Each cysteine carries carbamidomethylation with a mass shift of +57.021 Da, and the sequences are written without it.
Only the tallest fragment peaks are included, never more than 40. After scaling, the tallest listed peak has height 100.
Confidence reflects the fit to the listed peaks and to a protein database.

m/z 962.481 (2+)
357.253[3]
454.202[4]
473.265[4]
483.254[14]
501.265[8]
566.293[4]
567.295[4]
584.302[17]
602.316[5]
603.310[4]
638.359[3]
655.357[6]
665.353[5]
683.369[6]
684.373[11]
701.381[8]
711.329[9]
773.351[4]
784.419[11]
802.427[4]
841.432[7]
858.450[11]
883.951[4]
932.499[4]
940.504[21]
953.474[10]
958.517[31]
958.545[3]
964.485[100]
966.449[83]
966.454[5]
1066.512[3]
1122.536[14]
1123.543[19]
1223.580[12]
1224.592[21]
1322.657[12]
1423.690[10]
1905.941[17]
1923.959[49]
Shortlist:
* TGQTLTVTGVPSADSTNFK, probability 90%
Modifications: none
Molecular formula: C82H134N22O31
Monoisotopic mass: 1922.9585 Da
Intensity explained: 48%
Cleavages seen: 6 of 18
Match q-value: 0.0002
Order not shown by the fragments: T1-L5, G9-V10, P11-A13, D14-K19
What each peak is: 711.329 y6, 966.454 y9, 1122.536 y11, 1223.580 y12, 1322.657 y13, 1423.690 y14, 501.265 b5, 602.316 b6, 701.381 b7, 802.427 b8, 958.517 b10, 483.254 b5-H2O, 584.302 b6-H2O, 683.369 b7-H2O, 784.419 b8-H2O, 841.432 b9-H2O, 940.504 b10-H2O, 953.474 precursor-H2O^2+, 1923.959 precursor, 1123.543 y11 M+1

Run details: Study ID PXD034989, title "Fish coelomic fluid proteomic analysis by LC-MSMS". Protease used: trypsin. Measured on timsTOF Pro.